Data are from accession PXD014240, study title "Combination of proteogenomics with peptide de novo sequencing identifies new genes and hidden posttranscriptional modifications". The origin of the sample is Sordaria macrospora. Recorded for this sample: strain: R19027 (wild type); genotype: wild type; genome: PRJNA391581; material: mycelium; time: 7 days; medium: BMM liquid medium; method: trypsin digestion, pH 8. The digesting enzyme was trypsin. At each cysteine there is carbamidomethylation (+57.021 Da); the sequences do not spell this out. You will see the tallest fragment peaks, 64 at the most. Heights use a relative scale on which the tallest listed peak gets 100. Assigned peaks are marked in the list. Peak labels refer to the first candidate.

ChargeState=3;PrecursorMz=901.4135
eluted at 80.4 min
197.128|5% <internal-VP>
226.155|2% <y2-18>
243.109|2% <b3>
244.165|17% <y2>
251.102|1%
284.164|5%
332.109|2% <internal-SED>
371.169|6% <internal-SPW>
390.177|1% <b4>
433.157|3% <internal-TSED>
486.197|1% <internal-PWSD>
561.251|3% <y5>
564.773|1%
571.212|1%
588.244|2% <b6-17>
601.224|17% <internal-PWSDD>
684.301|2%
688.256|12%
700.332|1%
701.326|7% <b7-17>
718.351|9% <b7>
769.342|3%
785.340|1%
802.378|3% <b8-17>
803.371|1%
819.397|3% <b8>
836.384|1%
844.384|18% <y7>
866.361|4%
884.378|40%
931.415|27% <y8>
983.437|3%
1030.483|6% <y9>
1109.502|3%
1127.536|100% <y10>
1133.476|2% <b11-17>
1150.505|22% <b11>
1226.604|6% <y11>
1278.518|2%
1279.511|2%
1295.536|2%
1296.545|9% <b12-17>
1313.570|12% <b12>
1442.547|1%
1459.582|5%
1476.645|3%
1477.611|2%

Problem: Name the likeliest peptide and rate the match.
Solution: NAGFTNITSEDYYVPVSPWSDDPK [almost certain]

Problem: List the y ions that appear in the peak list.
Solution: y2, y5, y7, y8, y9, y10 and y11.

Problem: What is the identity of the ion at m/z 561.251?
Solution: You are looking at y5 at m/z 561.251, which corresponds to the last 5 residues (SDDPK), charge 1+.

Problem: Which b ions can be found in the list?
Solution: b3, b4, b7, b8, b11 and b12.